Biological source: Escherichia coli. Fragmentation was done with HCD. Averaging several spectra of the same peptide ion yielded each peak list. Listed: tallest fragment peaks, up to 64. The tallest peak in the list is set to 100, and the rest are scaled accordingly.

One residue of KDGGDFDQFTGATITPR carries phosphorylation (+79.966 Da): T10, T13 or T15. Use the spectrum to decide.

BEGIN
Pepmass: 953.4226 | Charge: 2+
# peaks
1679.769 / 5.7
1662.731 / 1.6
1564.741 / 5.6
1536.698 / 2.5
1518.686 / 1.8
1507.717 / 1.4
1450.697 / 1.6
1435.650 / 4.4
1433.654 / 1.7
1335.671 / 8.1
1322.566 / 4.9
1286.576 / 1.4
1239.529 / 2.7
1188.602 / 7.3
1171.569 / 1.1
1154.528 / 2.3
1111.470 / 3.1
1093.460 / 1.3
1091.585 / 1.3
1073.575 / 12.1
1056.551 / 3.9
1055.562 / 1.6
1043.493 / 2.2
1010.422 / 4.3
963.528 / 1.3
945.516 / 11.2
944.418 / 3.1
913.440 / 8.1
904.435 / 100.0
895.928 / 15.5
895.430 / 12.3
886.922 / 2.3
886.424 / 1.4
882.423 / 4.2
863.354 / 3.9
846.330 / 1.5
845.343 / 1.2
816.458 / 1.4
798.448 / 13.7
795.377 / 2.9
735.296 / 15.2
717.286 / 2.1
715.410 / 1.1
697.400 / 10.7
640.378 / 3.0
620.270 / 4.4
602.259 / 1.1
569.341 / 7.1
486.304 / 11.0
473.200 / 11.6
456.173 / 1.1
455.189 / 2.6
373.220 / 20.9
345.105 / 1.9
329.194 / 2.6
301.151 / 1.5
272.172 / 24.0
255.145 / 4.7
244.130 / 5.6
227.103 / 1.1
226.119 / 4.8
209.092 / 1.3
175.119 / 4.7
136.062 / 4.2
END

Assigned site T13: KDGGDFDQFTGAT(+79.97)ITPR. Compatible with y(3) at 373.220 and y(4) at 486.304: T13. Not compatible: T15. Checked against y(7) at 795.377, b(10) at 1111.470 and b(12) at 1239.529: T13 fits, no fit for T10.

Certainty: 99%
Peak assignments: 175.119: y(1), 226.119: b(2)-H2O, 227.103: b(2)-NH3, 244.130: b(2), 255.145: y(2)-NH3, 272.172: y(2), 301.151: b(3), 345.105: internal-DGGD, 373.220: y(3), 455.189: b(5)-H2O, 456.173: b(5)-NH3, 473.200: b(5), 486.304: y(4), 569.341: y(5)-H3PO4, 602.259: b(6)-H2O, 620.270: b(6), 640.378: y(6)-H3PO4, 697.400: y(7)-H3PO4, 717.286: b(7)-H2O, 735.296: b(7), 795.377: y(7), 798.448: y(8)-H3PO4, 845.343: b(8)-H2O, 846.330: b(8)-NH3, 863.354: b(8), 904.435: parent-H3PO4++, 944.418: parent-H2O++, 945.516: y(9)-H3PO4, 1010.422: b(9), 1043.493: y(9), 1073.575: y(10)-H3PO4, 1093.460: b(10)-H2O, 1111.470: b(10), 1154.528: y(10)-NH3, 1188.602: y(11)-H3PO4, 1239.529: b(12), 1286.576: y(11), 1322.566: b(13)-H3PO4, 1335.671: y(12)-H3PO4, 1433.654: y(12), 1435.650: b(14)-H3PO4, 1450.697: y(13)-H3PO4, 1507.717: y(14)-H3PO4, 1536.698: b(15)-H3PO4, 1564.741: y(15)-H3PO4, 1662.731: y(15), 1679.769: y(16)-H3PO4